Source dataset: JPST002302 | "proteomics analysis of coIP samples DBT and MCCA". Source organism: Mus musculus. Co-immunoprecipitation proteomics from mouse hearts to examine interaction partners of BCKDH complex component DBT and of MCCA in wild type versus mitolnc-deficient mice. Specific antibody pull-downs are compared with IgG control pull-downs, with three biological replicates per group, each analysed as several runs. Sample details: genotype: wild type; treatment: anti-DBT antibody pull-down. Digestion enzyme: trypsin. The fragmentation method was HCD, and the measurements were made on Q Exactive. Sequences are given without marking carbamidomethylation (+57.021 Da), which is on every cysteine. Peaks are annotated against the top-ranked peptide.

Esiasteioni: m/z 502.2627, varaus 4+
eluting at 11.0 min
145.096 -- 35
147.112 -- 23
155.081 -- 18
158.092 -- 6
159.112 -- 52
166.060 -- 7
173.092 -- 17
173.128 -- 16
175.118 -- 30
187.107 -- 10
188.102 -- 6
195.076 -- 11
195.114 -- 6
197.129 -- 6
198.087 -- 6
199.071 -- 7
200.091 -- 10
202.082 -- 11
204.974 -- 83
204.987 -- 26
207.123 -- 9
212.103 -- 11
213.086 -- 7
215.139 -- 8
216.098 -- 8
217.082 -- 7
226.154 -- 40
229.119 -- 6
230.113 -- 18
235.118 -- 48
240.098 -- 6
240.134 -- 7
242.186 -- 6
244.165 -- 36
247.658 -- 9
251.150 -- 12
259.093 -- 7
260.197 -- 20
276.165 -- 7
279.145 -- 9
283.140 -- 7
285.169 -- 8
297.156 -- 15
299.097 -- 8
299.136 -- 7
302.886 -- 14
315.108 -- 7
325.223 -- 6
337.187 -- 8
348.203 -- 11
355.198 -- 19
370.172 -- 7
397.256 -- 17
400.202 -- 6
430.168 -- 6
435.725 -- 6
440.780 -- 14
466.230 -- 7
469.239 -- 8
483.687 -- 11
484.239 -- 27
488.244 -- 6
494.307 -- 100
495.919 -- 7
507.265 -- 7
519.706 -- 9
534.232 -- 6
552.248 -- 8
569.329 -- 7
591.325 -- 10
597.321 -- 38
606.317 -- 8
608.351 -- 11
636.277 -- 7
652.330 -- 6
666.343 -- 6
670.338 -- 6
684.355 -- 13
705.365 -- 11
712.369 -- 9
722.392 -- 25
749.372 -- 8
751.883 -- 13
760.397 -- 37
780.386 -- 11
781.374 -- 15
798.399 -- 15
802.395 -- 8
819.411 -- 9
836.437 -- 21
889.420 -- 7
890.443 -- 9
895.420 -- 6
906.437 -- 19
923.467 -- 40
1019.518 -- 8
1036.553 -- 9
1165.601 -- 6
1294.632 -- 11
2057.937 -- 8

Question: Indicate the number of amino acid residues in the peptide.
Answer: A total of 18 residues.

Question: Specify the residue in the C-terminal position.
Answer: K = lysine.

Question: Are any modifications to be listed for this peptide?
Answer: No, there is none to report.

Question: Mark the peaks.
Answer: 147.11 (y1), 260.20 (y2), 397.26 (y3), 494.31 (y4), 247.66 (y4++), 608.35 (y5), 722.39 (y6), 836.44 (y7), 923.47 (y8), 1036.55 (y9), 1165.60 (y10), 1294.63 (y11), 760.40 (y13++), 507.27 (y13+++), 173.09 (b2), 242.19 (y2-H2O), 591.33 (y5-NH3), 705.37 (y6-NH3), 819.41 (y7-NH3), 906.44 (y8-NH3), 1019.52 (y9-NH3), 751.88 (y13-NH3++), 155.08 (b2-H2O), 283.14 (b3-H2O), 370.17 (b4-H2O), 469.24 (b5-H2O), 145.10 (a2), 325.22 (int(VPK)), 337.19 (int(PKE-H2O)), 348.20 (int(PHL)), 355.20 (int(PKE)), 430.17 (int(SNNN)), 484.24 (int(PKEE)), 597.32 (int(PKEEI)), 684.36 (int(PKEEIS))

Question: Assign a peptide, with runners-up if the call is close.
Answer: ATQSVPKEEISNNNPHLK - 99%

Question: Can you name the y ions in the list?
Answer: y1, y2, y3, y4, y5, y6, y7, y8, y9, y10, y11 and y13.

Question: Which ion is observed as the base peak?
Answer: What appears at m/z 494.307 is y4, namely the last 4 residues (PHLK), charge 1+.

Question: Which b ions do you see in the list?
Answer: b2.

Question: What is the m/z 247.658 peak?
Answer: The signal at m/z 247.658 is annotated y4++: the last 4 residues (PHLK), charge 2+.